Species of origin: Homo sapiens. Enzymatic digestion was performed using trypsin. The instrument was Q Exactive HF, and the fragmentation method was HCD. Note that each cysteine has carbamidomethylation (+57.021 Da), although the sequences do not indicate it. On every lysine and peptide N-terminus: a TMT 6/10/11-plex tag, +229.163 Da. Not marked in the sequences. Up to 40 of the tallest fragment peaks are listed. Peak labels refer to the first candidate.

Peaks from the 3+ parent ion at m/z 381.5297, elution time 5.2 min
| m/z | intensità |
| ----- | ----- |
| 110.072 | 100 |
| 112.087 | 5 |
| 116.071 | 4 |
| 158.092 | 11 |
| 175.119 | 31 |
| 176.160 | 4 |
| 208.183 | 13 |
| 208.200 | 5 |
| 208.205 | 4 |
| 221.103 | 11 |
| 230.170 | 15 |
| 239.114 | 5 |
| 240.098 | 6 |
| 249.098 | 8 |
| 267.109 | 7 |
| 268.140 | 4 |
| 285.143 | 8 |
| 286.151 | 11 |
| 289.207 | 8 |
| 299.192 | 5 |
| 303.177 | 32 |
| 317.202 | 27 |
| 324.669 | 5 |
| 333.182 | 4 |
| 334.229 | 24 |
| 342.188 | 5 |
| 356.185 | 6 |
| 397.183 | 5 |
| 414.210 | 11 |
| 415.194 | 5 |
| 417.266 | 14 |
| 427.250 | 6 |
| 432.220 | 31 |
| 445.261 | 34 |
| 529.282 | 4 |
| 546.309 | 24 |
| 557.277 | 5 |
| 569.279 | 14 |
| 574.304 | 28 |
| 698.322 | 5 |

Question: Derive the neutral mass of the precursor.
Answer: Neutral mass: 1141.567 Da; formula: (m/z − 1.00728) × 3.

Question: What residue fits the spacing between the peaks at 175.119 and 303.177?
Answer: Delta = 128.058; match: glutamine (Q) (residue mass 128.059).

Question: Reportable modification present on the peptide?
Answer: Nope.

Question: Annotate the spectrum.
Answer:
y1 175.119
y2 303.177
y3 432.220
y4 569.279
y4++ 285.143
y5 698.322
b1 317.202
b2 445.261
b3 574.304
b4++ 356.185
y1-NH3 158.092
y2-NH3 286.151
y3-H2O 414.210
y3-NH3 415.194
b2-H2O 427.250
b3-NH3 557.277
a1 289.207
a2 417.266
a3 546.309
internal EH-CO 239.114
internal EH-H2O 249.098
internal EH 267.109
imm H 110.072
imm R-NH3 112.087
tag ion 230.170

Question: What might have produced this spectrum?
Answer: SQEHEQR
Confidence in the match: 99%